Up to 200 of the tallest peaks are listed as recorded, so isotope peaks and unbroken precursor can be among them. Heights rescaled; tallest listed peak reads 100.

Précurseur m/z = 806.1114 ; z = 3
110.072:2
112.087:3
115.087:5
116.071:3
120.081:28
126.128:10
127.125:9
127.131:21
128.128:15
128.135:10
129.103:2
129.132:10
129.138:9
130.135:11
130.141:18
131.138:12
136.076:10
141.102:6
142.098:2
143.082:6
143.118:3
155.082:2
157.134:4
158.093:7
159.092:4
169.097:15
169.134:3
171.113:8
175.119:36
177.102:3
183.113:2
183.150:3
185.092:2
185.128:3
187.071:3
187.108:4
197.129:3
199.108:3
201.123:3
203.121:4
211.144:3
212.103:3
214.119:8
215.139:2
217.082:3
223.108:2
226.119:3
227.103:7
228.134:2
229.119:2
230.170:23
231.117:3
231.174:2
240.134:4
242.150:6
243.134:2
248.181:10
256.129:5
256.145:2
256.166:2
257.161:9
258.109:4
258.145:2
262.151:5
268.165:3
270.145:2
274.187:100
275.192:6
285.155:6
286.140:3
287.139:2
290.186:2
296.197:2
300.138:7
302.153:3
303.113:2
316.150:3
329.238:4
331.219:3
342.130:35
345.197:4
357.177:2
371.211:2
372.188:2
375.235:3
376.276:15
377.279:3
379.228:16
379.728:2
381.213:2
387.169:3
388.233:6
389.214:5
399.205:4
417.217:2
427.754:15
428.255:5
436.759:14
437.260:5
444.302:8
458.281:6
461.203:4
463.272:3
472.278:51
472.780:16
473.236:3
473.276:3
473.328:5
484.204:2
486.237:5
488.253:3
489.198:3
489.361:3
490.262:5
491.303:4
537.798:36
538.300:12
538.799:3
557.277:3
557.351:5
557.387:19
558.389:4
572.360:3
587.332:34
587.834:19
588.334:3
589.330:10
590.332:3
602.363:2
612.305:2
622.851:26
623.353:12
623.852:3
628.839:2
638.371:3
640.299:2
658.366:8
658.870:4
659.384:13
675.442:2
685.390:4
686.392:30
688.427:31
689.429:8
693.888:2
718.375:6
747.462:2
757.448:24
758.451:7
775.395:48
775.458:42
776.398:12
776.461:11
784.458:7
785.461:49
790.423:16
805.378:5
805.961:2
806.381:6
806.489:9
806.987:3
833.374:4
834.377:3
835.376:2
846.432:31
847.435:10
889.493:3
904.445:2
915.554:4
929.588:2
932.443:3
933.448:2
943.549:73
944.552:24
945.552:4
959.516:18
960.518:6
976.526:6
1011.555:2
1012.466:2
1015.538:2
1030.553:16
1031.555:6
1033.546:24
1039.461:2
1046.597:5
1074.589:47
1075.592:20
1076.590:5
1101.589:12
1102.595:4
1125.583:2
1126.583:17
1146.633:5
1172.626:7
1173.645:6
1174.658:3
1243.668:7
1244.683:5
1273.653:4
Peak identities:
y1 +R: 175.119
y2 +V: 274.187
y3 +D: 389.214
y4 +T: 490.262
y5 +V: 589.330
y6 +E: 718.375
y7 +G: 775.395
y8 +A: 846.432
y9 +I: 959.516
y10 +A: 1030.553
y11 +A: 1101.589
y12 +A: 1172.626
y13 +A: 1243.668
b1 +(+229.16)-T: 331.219
b2 +L: 444.302
b3 +L: 557.387
b4 +M: 688.427
b5 +S: 775.458
b7 +PA: 943.549
b8 +M: 1074.589
y1-NH3: 158.093
y2-NH3: 257.161
y3-NH3: 372.188
y4-NH3: 473.236
b5-H2O: 757.448
a5: 747.462
a7: 915.554
a8: 1046.597
int AA-CO: 115.087
int PA-CO: 141.102
int AA: 143.082
int VA-CO: 143.118
int AI-CO: 157.134
int PA: 169.097
int VA: 171.113
int VT-H2O: 183.113
int SP: 185.092
int AI: 185.128
int GE: 187.071
int VT: 201.123
int MV-CO: 203.121
int AAA: 214.119
int TD: 217.082
int EV: 229.119
int MV: 231.117
int VAA: 242.150
int SPA: 256.129
int AAI: 256.166
int AGE: 258.109
int AAAA: 285.155
int GEV: 286.140
int PAM: 300.138
int AMV: 302.153
int VTD: 316.150
int AGEV: 357.177
int MSPA: 387.169
int PAMV: 399.205
imm R-NH3: 112.087
intact tag: 230.170
reporter: 126.128
reporter: 127.125
reporter: 127.131
reporter: 128.128
reporter: 128.135
reporter: 129.132
reporter: 129.138
reporter: 130.135
reporter: 130.141
reporter: 131.138
intact tag isotope: 231.174
y2 isotope: 275.192
b3 isotope: 558.389
y5 isotope: 590.332
b4 isotope: 689.429
b5-H2O isotope: 758.451
y7 isotope: 776.398
b5 isotope: 776.461
y8 isotope: 847.435
b7 isotope: 944.552
b7 2nd isotope: 945.552
y9 isotope: 960.518
y10 isotope: 1031.555
b8 isotope: 1075.592
b8 2nd isotope: 1076.590
y11 isotope: 1102.595
Ranking:
* (+229.16)-TLLMSPAMVAAAAIAGEVTDVR - 0.99
Molecular formula: C102[13C]4H183N26[15N]O32S2; Calculated monoisotopic mass: 2415.3068 Da; Precursor mass error: +2.3 ppm; Bonds covered: 20 of 21; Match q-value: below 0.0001; Organism: Synechococcus elongatus; Order not shown by the fragments: P6-A7
Further peaks fit a co-eluting peptide: (+229.16)-VEVEVPEDFLGSVMGNLISR, 3+, precursor 807.10. Ions: y2 262.151, y3 375.235, b2 458.281, b3 557.351, y5 602.363, y6 659.384, b4 686.392, b5 785.461, y7 790.423, y8 889.493, y9 976.526, b7 1011.555, y10 1033.546, b8 1126.583, y11 1146.633, b9 1273.653

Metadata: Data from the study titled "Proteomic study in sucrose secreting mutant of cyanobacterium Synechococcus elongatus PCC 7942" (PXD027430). The sample material stems from Synechococcus elongatus PCC 7942 = FACHB-805. The digest was prepared with trypsin. The spectra were recorded on Q Exactive HF.